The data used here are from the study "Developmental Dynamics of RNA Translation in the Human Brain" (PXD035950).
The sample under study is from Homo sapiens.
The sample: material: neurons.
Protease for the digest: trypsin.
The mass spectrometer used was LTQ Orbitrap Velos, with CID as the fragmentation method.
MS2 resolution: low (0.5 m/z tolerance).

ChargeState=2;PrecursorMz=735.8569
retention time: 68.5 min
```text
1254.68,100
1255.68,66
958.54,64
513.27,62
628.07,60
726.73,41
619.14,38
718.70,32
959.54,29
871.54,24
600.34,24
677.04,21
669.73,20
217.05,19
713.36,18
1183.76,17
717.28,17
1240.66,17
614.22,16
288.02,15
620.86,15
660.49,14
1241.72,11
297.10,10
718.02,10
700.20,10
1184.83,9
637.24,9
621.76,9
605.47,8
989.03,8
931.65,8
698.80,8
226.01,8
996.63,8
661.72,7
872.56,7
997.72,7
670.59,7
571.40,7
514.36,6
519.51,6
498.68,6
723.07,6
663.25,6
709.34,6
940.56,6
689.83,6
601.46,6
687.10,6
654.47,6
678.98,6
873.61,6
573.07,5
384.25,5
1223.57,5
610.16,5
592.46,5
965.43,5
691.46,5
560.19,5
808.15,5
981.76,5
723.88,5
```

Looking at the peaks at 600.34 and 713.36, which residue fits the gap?
The difference is 113.02, which corresponds to leucine or isoleucine (L/I), residue mass 113.08.

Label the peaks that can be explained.
217.05 y2; 513.27 y5; 600.34 y6; 713.36 y7; 965.43 y9; 871.54 b7; 958.54 b8; 1254.68 b11; 628.07 b11++; 940.56 b8-H2O; 288.02 y3 or b2; 1183.76 y11 or b10; 726.73 precursor-H2O++; 514.36 y5 13C; 601.46 y6 13C; 872.56 b7 13C; 959.54 b8 13C; 1255.68 b11 13C

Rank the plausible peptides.
C(pam)LAFHDISPQAPT, confident

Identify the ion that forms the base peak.
Ion: b11. m/z: 1254.68. Corresponds to the first 11 residues (CLAFHDISPQA), charge 1+.